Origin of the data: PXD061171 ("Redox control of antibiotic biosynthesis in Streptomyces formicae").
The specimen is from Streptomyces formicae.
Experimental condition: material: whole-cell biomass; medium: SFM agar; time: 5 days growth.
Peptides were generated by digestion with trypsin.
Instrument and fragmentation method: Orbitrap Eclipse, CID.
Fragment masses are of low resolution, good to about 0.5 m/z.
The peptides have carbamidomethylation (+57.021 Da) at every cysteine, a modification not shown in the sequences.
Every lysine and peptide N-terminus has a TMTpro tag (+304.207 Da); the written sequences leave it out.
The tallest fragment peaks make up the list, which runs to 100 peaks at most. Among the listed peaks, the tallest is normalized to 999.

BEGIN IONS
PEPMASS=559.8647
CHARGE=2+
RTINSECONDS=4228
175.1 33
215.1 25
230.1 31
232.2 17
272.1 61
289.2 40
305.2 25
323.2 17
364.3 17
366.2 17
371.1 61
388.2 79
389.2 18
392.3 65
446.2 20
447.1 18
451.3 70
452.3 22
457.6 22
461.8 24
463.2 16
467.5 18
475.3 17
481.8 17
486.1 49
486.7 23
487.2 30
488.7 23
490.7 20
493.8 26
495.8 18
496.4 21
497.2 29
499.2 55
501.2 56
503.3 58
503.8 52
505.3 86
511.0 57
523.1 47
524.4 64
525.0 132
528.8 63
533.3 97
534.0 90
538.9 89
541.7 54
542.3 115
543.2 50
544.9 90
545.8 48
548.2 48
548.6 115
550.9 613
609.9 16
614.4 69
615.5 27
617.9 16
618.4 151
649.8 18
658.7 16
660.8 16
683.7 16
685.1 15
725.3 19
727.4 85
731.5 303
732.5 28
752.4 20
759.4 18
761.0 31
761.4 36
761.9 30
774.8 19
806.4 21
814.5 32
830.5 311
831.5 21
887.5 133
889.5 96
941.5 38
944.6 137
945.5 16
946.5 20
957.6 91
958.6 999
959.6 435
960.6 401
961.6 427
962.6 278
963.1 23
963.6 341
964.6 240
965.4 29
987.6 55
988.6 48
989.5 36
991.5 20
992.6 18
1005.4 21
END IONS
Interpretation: SLLLVGGR
ID confidence: almost certain
PTMs: only the fixed ones | Formula: C44[13C]7H92N12[15N]2O13 | Calculated monoisotopic mass: 1117.7144 Da | Precursor error: +0.4 ppm | Intensity explained: 28% | Bond coverage: 7 of 7 | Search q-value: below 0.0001 | Species: Streptomyces formicae | Measured neutral mass: 1117.715 Da | Stretches of unproven order: none
Peaks accounted for:
mz,ion
175.1,y1
215.1,y2-NH3
289.2,y3
388.2,y4
389.2,y4 13C
392.3,b1
501.2,y5
505.3,b2
550.9,parent-H2O^2
614.4,y6
615.5,y6 13C
618.4,b3
727.4,y7
731.5,b4
732.5,b4 13C
830.5,b5
831.5,b5 13C
887.5,b6
944.6,b7
945.5,b7 13C